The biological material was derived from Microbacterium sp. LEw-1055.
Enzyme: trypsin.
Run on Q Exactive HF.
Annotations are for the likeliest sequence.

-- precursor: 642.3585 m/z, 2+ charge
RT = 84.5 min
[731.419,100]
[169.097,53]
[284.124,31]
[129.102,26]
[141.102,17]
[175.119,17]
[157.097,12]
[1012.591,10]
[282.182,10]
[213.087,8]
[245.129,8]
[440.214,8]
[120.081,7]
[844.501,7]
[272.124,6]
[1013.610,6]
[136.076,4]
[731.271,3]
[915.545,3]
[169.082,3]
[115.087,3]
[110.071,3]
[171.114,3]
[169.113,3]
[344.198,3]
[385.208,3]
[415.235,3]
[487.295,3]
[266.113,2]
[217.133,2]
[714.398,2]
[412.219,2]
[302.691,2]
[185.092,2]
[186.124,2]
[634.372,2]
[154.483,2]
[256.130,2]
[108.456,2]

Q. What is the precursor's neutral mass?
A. With 1.00728 as the proton mass, (m/z − 1.00728) × 2 = 1282.702 Da.

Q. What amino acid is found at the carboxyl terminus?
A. That is arginine (R).

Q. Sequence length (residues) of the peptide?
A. Residue count: 13.

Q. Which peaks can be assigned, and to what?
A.
120.08  F immonium
129.10  a2
141.10  int. PA-CO
157.10  b2
169.10  int. PA
171.11  int. VA
175.12  y1
185.09  int. DP-CO
213.09  int. DP
217.13  int. PF-CO
245.13  int. PF
272.12  b3
282.18  int. PAI
284.12  int. DPA
344.20  int. PFV
412.22  a5
415.24  int. PFVA
440.21  b5
487.30  y5
634.37  y6
714.40  y7-NH3
731.42  y7
844.50  y8
915.55  y9
1012.59  y10

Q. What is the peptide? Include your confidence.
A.
* GVDPAIPFVAAAR: 99%

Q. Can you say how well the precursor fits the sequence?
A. Calculation gives m/z 642.3590, hence an error of -0.7 ppm.